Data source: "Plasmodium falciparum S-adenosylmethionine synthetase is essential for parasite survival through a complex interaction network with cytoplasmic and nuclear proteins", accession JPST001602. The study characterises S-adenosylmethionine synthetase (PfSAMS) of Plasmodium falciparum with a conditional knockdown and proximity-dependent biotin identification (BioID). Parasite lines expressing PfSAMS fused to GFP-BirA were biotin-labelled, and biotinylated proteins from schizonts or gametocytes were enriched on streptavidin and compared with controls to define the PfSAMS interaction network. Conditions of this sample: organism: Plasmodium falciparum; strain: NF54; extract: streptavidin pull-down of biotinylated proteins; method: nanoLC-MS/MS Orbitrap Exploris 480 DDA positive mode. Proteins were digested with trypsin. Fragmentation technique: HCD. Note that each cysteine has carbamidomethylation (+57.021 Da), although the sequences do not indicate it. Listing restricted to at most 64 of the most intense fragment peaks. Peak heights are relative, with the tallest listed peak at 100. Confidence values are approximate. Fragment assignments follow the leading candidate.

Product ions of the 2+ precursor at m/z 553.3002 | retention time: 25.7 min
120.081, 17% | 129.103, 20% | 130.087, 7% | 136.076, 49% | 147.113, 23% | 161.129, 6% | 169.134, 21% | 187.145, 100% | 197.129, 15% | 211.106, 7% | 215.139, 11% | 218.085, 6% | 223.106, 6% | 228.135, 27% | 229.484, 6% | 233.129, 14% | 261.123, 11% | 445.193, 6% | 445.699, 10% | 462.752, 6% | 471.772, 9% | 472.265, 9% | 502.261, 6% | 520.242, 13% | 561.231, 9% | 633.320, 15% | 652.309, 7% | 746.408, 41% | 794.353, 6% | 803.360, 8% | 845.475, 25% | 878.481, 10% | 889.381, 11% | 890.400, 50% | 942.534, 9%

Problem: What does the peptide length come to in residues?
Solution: The peptide is 10 residues long.

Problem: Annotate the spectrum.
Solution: 147.113 (y1), 520.242 (y5), 633.320 (y6), 746.408 (y7), 845.475 (y8), 942.534 (y9), 471.772 (y9++), 261.123 (b2), 129.103 (y1-H2O), 130.087 (y1-NH3), 462.752 (y9-H2O++), 233.129 (a2), 136.076 (imm Y)

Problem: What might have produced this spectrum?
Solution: YPVLLSNGDK
Match probability: 99%

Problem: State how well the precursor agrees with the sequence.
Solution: The calculated m/z comes out at 553.2980, for an error of +3.9 ppm.

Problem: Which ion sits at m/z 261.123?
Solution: Peak m/z 261.123 -> b2: the first 2 residues (YP), charge 1+.

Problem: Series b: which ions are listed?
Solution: b2.

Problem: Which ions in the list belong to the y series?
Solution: y1, y5, y6, y7, y8 and y9.